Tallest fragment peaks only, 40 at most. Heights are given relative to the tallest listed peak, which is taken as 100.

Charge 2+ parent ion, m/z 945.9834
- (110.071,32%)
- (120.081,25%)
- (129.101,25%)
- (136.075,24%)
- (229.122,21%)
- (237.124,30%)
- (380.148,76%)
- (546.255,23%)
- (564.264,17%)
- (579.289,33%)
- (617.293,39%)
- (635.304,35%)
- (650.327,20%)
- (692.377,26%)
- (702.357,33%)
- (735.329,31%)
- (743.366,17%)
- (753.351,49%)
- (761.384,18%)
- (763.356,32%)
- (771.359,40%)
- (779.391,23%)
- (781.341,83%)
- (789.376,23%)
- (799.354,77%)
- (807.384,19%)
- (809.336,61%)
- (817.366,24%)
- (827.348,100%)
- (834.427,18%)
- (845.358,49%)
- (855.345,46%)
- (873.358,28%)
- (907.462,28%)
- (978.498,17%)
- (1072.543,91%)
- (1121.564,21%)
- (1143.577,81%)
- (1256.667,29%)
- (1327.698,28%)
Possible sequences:
- TYDLAAIAPTTAHALSGAF (confidence 0.90)
Mods: none
Calculated mass: 1889.9523 Da
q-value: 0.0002
Specificity: one end was not made by the enzyme
Stretches of unproven order: T1-D3, L4-A5, P9-A12, H13-G17, A18-F19
Fragment matches:
mz,ion
110.071,immonium H
120.081,immonium F
136.075,immonium Y
237.124,y2
380.148,b3
546.255,b5-H2O
564.264,b5
579.289,internal PTTAHA
617.293,b6-H2O
635.304,b6
702.357,y7
1072.543,y11
1143.577,y12
1256.667,y13
1327.698,y14

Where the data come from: The proteins had been digested by trypsin.